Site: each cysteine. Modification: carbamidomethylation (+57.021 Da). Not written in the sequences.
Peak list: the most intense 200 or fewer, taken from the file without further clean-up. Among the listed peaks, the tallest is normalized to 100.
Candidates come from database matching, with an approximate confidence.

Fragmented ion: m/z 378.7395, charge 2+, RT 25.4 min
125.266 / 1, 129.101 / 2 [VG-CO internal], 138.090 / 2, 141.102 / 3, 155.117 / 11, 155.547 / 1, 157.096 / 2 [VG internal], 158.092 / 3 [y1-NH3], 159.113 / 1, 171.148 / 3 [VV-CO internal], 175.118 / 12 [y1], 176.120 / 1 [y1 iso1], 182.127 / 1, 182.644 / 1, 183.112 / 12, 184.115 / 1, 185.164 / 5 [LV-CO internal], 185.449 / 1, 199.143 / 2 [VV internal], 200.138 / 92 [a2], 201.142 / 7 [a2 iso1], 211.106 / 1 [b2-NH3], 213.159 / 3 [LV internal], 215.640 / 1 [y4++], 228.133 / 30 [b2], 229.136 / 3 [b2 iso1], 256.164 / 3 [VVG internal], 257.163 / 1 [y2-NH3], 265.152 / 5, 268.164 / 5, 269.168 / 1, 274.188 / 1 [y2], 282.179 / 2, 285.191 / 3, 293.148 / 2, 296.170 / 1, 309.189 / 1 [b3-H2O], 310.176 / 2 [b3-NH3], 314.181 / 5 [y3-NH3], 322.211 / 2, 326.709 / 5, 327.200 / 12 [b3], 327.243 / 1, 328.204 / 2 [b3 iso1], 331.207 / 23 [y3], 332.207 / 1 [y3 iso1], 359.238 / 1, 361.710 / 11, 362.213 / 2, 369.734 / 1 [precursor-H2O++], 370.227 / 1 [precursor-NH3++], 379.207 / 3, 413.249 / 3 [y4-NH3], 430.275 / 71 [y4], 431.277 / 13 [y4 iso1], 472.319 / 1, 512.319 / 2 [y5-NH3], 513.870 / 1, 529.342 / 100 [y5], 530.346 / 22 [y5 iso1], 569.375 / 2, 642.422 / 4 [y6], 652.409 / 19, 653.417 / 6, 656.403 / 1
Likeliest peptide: NLVVGVR
Assignment confidence: confident, 99%
Modified residues: none; Calculated mass: 755.4654 Da; Share of listed intensity explained: 80%; Bond coverage: 6 of 6; Precursor neutral mass: 755.464 Da

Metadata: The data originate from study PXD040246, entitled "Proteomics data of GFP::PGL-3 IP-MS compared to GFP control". The biological source of the sample is Caenorhabditis elegans. Conditions of this sample: material: embryos; treatment: heat stress (26 °C); extract: GFP-Trap immunoprecipitation. Digestion protease: trypsin. The spectra come from Orbitrap Exploris 480, and fragmentation was by HCD.